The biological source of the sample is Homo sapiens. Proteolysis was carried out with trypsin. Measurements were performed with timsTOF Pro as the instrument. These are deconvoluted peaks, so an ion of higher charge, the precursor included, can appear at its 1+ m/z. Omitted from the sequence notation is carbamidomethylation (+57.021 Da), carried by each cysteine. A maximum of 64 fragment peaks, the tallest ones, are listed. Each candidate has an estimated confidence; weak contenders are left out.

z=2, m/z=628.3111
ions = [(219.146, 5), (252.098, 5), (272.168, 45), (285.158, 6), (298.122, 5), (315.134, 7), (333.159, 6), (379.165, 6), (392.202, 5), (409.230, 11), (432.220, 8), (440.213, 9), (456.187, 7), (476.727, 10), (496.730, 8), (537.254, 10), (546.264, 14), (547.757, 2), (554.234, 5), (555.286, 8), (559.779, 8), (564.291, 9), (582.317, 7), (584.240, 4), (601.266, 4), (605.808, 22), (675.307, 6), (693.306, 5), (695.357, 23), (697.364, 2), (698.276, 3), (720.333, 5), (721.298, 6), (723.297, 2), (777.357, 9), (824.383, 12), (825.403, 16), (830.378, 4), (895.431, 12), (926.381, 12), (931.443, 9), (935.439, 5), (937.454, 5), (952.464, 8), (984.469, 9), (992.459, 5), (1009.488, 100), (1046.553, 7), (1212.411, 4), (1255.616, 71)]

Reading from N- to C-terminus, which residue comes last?
R (arginine).

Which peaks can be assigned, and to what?
y_2 +PR = 272.168 | y_3 +H = 409.230 | y_6 +NTA = 695.357 | y_8 +AE = 895.431 | y_9 +G = 952.464 | y_9²⁺ = 476.727 | y_10 +G = 1009.488 | b_5 = 432.220 | b_7 +EN = 675.307 | b_10 +TAH = 984.469 | y_3-NH3 = 392.202 | y_5-NH3 = 564.291 | y_9-NH3 = 935.439 | y_10-NH3 = 992.459 | y_10-NH3²⁺ = 496.730 | y_11-NH3²⁺ = 546.264 | b_9-NH3 = 830.378 | a_2 = 219.146 | parent = 1255.616

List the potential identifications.
FVGGAENTAHPR, 0.99

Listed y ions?
y2, y3, y6, y8, y9 and y10.

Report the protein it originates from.
Insulin-like growth factor-binding protein 5 (IGFBP5, P24593), residues 165 to 176.